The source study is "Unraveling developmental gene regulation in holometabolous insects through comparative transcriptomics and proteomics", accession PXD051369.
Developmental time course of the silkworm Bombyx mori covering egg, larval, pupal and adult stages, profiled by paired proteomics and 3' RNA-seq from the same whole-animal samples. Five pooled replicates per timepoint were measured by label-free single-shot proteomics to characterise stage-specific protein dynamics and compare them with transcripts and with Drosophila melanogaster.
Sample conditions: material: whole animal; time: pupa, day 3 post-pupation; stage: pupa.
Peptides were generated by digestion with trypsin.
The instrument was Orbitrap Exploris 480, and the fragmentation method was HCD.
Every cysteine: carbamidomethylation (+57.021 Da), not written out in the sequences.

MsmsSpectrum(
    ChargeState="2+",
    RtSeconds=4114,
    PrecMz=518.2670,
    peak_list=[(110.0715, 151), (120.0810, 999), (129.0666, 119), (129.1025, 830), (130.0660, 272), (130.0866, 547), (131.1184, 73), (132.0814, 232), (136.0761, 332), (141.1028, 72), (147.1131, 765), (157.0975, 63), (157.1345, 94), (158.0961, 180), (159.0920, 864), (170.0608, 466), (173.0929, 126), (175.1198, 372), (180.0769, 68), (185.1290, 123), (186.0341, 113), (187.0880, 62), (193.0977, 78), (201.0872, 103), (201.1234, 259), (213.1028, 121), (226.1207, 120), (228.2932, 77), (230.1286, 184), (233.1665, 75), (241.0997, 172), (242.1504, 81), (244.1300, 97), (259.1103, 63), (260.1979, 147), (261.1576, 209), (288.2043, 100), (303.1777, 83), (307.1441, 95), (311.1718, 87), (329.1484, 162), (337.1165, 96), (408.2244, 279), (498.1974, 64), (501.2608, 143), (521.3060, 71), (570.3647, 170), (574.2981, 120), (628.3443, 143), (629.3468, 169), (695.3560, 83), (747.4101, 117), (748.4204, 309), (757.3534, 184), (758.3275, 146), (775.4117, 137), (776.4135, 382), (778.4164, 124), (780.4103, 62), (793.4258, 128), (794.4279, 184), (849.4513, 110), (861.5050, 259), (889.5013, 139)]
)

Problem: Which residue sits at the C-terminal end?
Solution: Lysine, symbol K.

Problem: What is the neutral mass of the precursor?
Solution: Neutral mass = 2 × (m/z − 1.00728) = 1034.519 Da.

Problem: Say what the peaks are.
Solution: 147.1131 (y1 +K), 261.1576 (y2 +N), 408.2244 (y3 +F), 521.3060 (y4 +I), 778.4164 (y6 +EQ), 849.4513 (y7 +A), 129.1025 (y1-H2O), 130.0866 (y1-NH3), 244.1300 (y2-NH3), 498.1974 (b4-NH3), 230.1286 (a2), 329.1484 (int. AEQ), 120.0810 (imm. F), 159.0920 (imm. W)

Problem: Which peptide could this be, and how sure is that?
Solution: {"WAEQIFNK": "99%"}

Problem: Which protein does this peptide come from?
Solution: DnaJ-17 (101744278, H6VTQ7), residues 54 to 61.

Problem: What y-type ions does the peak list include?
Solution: y1, y2, y3, y4, y6 and y7.